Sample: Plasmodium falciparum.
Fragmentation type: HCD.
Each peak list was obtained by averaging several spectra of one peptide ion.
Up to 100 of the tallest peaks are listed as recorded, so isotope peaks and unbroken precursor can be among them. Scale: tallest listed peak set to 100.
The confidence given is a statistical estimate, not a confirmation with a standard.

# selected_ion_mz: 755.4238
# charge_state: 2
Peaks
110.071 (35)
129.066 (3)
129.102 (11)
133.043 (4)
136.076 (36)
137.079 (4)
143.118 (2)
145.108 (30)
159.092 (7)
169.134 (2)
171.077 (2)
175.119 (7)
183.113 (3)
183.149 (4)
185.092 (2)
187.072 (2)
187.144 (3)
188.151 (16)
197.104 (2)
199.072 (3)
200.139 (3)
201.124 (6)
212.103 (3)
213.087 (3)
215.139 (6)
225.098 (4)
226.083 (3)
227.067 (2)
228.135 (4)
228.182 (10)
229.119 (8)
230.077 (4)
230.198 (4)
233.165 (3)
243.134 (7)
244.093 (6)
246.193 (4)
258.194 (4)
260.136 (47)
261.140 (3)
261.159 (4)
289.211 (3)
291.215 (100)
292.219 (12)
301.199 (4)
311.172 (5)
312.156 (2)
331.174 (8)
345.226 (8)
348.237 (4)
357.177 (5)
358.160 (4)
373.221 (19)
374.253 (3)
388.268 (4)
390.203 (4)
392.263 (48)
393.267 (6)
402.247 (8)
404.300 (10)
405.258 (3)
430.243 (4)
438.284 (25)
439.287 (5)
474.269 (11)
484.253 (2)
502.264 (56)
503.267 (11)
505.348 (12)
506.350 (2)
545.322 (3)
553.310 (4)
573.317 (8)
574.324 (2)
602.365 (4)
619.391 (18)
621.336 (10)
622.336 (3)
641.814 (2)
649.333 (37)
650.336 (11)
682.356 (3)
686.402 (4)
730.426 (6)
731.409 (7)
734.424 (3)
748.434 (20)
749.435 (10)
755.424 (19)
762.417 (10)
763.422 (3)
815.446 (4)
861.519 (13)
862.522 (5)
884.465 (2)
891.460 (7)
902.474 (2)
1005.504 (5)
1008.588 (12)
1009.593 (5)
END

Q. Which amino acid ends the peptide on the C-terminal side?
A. Lysine, written K.

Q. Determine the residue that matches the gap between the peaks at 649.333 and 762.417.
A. The gap is 113.084, which matches leucine or isoleucine (L/I), residue mass 113.084.

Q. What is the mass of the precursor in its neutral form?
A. (m/z − 1.00728) × 2 = 1508.833 Da.

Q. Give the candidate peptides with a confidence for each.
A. {"(itraq4)-DLEFIENITK(itraq4)": "99%"}

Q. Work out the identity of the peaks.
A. 145.108 [whole tag]; 187.144 [internal IT-CO]; 200.139 [internal NI-CO]; 215.139 [internal IT]; 226.083 [internal EN-H2O]; 228.135 [internal NI]; 233.165 [internal FI-CO]; 243.134 [internal LE]; 244.093 [internal EN]; 260.136 [b1]; 261.140 [b1 13C]; 261.159 [internal FI]; 291.215 [y1]; 292.219 [y1 13C]; 345.226 [a2]; 357.177 [internal IEN]; 373.221 [b2]; 374.253 [y2-H2O]; 390.203 [internal LEF]; 392.263 [y2]; 393.267 [y2 13C]; 474.269 [a3]; 484.253 [b3-H2O]; 502.264 [b3]; 503.267 [b3 13C]; 505.348 [y3]; 506.350 [y3 13C]; 602.365 [y4-NH3]; 619.391 [y4]; 621.336 [a4]; 622.336 [a4 13C]; 649.333 [b4]; 650.336 [b4 13C]; 730.426 [y5-H2O]; 731.409 [y5-NH3]; 734.424 [a5]; 748.434 [y5]; 749.435 [y5 13C]; 755.424 [parent²⁺]; 762.417 [b5]; 763.422 [b5 13C]; 861.519 [y6]; 862.522 [y6 13C]; 891.460 [b6]; 1005.504 [b7]; 1008.588 [y7]; 1009.593 [y7 13C]